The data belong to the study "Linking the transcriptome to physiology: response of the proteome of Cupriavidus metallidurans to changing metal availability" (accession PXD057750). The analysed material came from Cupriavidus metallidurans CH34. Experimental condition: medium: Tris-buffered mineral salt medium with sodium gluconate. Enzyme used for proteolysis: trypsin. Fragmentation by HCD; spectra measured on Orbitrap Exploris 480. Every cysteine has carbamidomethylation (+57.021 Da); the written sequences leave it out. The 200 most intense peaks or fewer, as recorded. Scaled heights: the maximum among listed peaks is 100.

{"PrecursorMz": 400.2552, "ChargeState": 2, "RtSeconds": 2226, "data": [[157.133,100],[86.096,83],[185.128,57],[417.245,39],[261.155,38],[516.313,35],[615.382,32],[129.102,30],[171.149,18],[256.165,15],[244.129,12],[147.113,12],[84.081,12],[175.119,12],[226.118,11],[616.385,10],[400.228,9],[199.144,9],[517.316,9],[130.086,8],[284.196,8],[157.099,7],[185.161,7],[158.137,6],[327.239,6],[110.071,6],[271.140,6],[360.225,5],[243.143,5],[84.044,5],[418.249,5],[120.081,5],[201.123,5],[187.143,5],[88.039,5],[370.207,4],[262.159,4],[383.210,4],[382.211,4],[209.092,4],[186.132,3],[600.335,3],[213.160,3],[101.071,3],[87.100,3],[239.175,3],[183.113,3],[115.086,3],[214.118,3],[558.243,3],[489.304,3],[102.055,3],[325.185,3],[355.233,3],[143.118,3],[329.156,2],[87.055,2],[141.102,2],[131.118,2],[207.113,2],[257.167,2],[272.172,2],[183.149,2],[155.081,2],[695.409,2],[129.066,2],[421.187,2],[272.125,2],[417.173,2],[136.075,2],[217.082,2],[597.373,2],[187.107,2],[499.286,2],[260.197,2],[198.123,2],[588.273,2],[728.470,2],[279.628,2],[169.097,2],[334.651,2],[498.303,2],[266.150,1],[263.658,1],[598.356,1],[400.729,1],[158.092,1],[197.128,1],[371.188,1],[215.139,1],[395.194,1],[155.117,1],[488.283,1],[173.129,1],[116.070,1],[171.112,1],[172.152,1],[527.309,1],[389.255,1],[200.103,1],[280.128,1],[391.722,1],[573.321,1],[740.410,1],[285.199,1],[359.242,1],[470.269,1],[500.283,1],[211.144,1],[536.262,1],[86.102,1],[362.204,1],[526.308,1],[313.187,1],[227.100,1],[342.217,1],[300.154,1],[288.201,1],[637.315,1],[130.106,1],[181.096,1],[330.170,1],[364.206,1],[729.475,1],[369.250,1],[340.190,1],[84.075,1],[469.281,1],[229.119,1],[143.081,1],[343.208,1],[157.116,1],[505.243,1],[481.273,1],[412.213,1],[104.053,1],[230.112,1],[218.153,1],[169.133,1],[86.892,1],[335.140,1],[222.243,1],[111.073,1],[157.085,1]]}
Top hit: ALVVGVNK (very high)
Molecular formula: C36H66N10O10 | Calculated mass: 798.4963 Da | Mass error: -0.6 ppm | Share of listed intensity explained: 73% | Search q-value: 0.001 | Protein: GTPase Der (der, Q1LLJ5) | Protein positions: 293-300 | Protein's organism: Cupriavidus metallidurans | Order not shown by the fragments: none
Peak annotations: 84.081 [immonium K-17], 86.096 [immonium L/I], 87.055 [immonium N], 129.102 [y1-18], 130.086 [y1-17], 130.106 [y1-18 isotope], 147.113 [y1], 157.099 [internal VG], 157.133 [a2], 158.137 [a2 isotope], 171.149 [internal VV-28], 172.152 [internal VV-28 isotope], 185.128 [b2], 186.132 [b2 isotope], 199.144 [internal VV], 213.160 [internal LV], 214.118 [internal VN], 243.143 [y2-18], 244.129 [y2-17], 256.165 [internal VVG], 257.167 [internal VVG isotope], 261.155 [y2], 262.159 [y2 isotope], 271.140 [internal GVN], 284.196 [b3], 285.199 [b3 isotope], 355.233 [internal VVGV], 360.225 [y3], 369.250 [internal LVVG], 370.207 [internal VGVN], 417.245 [y4], 418.249 [y4 isotope], 499.286 [y5-17], 516.313 [y5], 517.316 [y5 isotope], 598.356 [y6-17], 615.382 [y6], 616.385 [y6 isotope], 728.470 [y7], 729.475 [y7 isotope]